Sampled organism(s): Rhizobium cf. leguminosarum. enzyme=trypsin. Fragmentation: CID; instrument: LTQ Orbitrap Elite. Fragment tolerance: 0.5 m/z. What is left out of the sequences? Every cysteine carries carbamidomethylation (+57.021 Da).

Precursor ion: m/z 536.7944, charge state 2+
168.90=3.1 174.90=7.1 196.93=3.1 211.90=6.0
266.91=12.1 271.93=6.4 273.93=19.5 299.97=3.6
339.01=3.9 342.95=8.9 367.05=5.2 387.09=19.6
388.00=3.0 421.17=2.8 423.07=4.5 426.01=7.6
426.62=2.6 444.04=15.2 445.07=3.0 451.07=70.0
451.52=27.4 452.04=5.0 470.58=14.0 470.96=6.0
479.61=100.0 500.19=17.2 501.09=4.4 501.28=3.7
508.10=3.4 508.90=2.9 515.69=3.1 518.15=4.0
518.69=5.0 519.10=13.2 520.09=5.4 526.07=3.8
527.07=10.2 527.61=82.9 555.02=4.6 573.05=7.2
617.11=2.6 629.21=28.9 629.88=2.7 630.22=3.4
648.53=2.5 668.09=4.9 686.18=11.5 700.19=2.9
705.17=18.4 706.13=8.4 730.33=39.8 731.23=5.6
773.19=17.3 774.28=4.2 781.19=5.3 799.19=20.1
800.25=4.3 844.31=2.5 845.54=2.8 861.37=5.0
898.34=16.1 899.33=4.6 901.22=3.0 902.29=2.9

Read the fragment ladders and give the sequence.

The neutral mass calculated from the precursor m/z 536.7944 and charge 2+ is 1071.574 Da.

y series from the C-terminal end, starting value H2O + H+ (19.018):
y1 174.90: +155.88 = R
y2 273.93: +99.03 = V
y3 387.09: +113.16 = L/I
y4 500.19: +113.10 = L/I
y5 629.21: +129.02 = E
y6 730.33: +101.12 = T
y7 861.37: +131.04 = M
The gap from the last y ion to the whole peptide (MH+) is 211.21, which corresponds to possibly N + P

We read the b series from the N-terminus, starting from a proton (1.007):
b? 211.90: +210.89 = possibly N + P
b? 342.95: +131.05 = M
b? 444.04: +101.09 = T
b? 573.05: +129.01 = E
b? 686.18: +113.13 = L/I
b? 799.19: +113.01 = L/I
b? 898.34: +99.15 = V
From the last b ion to the whole peptide (MH+ - H2O): 156.23 = R

Partial sequence: [210.89]MTELLVR. Leu and Ile weigh the same, so both are written L.

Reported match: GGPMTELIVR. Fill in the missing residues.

GGP accounts for the 210.89 gap (calc. 211.096).
Whole peptide: calculated 1071.575 Da, measured 1071.574.

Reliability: firm
Fragment matches:
mz,ion
174.90,y1
273.93,y2
387.09,y3
500.19,y4
629.21,y5
730.33,y6
861.37,y7
479.61,y8 2+
508.10,y9 2+
211.90,b3
342.95,b4
444.04,b5
573.05,b6
686.18,b7
799.19,b8
898.34,b9
844.31,y7-NH3
470.58,y8-H2O 2+
426.01,b5-H2O
555.02,b6-H2O
668.09,b7-H2O
781.19,b8-H2O
527.61,p-H2O 2+
388.00,y3 isotope
445.07,b5 isotope
501.09,y4 isotope
731.23,y6 isotope
800.25,b8 isotope
899.33,b9 isotope